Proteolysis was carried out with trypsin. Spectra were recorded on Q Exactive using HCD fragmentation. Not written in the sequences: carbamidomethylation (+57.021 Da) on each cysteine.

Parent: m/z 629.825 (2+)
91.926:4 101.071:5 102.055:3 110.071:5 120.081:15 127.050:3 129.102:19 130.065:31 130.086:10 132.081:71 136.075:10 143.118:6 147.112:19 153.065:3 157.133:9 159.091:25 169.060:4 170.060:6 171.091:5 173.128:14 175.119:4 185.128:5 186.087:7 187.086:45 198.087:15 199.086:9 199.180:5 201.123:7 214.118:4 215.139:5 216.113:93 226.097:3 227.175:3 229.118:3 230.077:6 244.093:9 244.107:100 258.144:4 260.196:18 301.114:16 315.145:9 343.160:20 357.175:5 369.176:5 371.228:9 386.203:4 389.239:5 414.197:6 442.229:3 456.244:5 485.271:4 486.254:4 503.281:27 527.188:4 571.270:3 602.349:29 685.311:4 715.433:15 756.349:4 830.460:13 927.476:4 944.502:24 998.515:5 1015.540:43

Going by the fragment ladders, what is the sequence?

The precursor's neutral mass is 1257.635 Da, given m/z 629.825 and charge 2+.

y series, reading in from the C-terminus, initial value water plus a proton (19.018):
y1 147.112: +128.094 = K
y2 260.196: +113.084 = L/I
y3 389.239: +129.043 = E
y4 503.281: +114.042 = N
y5 602.349: +99.068 = V
y6 715.433: +113.084 = L/I
y7 830.460: +115.027 = D
y8 944.502: +114.042 = N
y9 1015.540: +71.038 = A
Remaining mass between the last y ion and MH+: 243.10 = a gap that fits D + K, or D + Q, or E + N, or G + W (order open)

b-ion ladder, read starting at the N-terminus, from a single proton (1.007):
b2 244.107: +243.100 = a gap that fits D + Q, or E + N, or G + W (order open)
b3 315.145: +71.038 = A

What the steps support is [gap 243.100]ANDLVNELK; they leave the rest open. L stands for leucine or isoleucine, which have the same mass.

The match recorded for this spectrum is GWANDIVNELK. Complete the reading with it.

The gap of 243.100 is GW, calculated 243.101.
Total: 1257.635 Da calculated, 1257.635 Da from the precursor.

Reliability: high
Peak labels: b2 244.11; a2 216.11; y9 1015.54; y5 602.35; y4 503.28; W immonium 159.09; y8 944.50; internal-NDI 343.16; y1 147.11; y1-18 129.10; y2 260.20; internal-AND 301.11; y6 715.43; y7 830.46; y1-17 130.09; b3 315.15; internal-NE 244.09; y3-18 371.23; internal-AN 186.09; internal-DI-28 201.12; internal-ANDI 414.20; internal-ND 230.08; y9-17 998.52; y3 389.24; internal-IVNE 456.24; internal-NEL 357.18; internal-VN 214.12; b5-17 527.19; y4-17 486.25; y8-17 927.48; y4-18 485.27; internal-NDIV 442.23; internal-DI 229.12; E immonium 102.06; b2-18 226.10